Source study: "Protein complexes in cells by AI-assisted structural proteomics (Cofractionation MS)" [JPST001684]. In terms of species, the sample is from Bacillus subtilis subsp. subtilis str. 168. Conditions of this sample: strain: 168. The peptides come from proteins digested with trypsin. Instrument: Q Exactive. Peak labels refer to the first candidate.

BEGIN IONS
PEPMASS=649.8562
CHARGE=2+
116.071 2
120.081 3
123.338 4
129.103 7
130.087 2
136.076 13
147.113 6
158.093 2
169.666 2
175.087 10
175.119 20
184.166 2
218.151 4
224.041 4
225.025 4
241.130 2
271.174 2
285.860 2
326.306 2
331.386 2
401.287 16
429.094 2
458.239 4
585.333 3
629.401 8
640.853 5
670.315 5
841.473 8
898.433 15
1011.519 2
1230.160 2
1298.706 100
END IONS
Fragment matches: 158.093 y1-NH3, 175.119 y1, 271.174 y2-NH3, 401.287 y3, 458.239 b4, 585.333 y10(2+), 629.401 y5, 640.853 p-H2O(2+), 670.315 b6, 841.473 y7, 898.433 b8, 1011.519 b9, 1298.706 p
First choice: EATRPDLDLLR [very high]
PTMs: none
Calculated monoisotopic mass: 1297.6990 Da
Precursor error: -0.9 ppm
Order taken from the database: A2-R4, P5-D6, L7-D8